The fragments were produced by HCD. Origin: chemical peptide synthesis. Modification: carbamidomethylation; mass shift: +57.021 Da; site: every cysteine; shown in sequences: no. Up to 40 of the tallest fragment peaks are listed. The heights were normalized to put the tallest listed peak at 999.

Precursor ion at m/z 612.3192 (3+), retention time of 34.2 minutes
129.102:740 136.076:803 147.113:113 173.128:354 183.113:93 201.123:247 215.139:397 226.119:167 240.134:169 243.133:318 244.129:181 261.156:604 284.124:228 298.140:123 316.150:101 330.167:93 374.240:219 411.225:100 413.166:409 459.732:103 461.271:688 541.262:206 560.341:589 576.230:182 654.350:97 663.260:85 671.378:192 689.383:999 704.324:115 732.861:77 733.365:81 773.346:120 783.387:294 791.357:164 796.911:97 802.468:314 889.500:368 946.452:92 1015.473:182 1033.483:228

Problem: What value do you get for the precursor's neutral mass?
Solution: 1833.936 Da, which is the difference m/z − 1.00728 multiplied by 3.

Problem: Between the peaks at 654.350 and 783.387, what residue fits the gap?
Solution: The two peaks differ by 129.037; this matches glutamate (E), residue mass 129.043.

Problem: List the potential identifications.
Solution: LEKPGEEYSIEVSLNK
Estimated probability: 0.99

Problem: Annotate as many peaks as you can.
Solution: y1-H2O at 129.102, Imm-Y at 136.076, y1 at 147.113, internal-SI-CO at 173.128, internal-SI-H2O at 183.113, internal-SI at 201.123, a2 at 215.139, b2 at 243.133, y2-NH3 at 244.129, y2 at 261.156, internal-PGE at 284.124, internal-EVS-H2O at 298.140, internal-EVS at 316.150, internal-SIE at 330.167, y3 at 374.240, internal-PGEE at 413.166, y4 at 461.271, y5 at 560.341, internal-PGEEY at 576.230, b6 at 654.350, internal-PGEEYS at 663.260, y6-H2O at 671.378, y6 at 689.383, y13 2+ at 732.861, y13 2+ M+1 at 733.365, b7 at 783.387, y14 2+ at 796.911, y7 at 802.468, y8 at 889.500, b8 at 946.452, b9-H2O at 1015.473, b9 at 1033.483

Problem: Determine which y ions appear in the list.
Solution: y1, y2, y3, y4, y5, y6, y7, y8, y13 and y14.

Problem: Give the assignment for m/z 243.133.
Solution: m/z 243.133 is labelled b2, which refers to the first 2 residues (LE), charge 1+.